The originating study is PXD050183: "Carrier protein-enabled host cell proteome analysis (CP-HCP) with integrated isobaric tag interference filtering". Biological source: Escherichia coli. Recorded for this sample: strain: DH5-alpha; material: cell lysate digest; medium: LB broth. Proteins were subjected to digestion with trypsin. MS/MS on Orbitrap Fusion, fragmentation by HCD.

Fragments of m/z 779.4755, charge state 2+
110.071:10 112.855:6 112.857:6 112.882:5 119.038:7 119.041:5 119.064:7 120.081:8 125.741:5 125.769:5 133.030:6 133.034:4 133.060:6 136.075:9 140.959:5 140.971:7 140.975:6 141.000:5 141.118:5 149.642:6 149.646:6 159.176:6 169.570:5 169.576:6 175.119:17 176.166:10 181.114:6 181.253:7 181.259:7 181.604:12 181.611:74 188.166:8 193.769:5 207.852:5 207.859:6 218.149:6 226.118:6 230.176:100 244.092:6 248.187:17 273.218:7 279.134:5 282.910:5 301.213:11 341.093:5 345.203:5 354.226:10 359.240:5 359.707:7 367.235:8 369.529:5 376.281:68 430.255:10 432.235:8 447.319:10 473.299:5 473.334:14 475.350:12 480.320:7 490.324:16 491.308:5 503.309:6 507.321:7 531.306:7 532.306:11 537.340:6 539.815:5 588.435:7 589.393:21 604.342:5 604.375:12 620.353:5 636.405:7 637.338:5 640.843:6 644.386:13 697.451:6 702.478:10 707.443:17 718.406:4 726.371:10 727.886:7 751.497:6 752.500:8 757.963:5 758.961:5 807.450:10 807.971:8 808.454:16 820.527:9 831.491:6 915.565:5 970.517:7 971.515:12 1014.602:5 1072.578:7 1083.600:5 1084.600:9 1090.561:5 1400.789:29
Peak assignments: 376.281 y1 +K(+229.16), 475.350 y2 +V, 588.435 y3 +I, 751.497 y4 +Y, 301.213 b1 +(+229.16)-A, 430.255 b2 +E, 531.306 b3 +T, 644.386 b4 +L, 807.450 b5 +Y, 970.517 b6 +Y, 1083.600 b7 +I, 273.218 a1, 503.309 a3, 136.075 Imm-Y
Assignment: (+229.16)-AETLYYIVK(+229.16)
Confidence: 99%
PTMs: a TMT 6/10/11-plex tag on the N-terminus and a TMT 6/10/11-plex tag on K9 | Elemental formula: C69[13C]8H122N12[15N]2O19 | Share of listed intensity explained: 18% | Bond coverage: 8 of 8 | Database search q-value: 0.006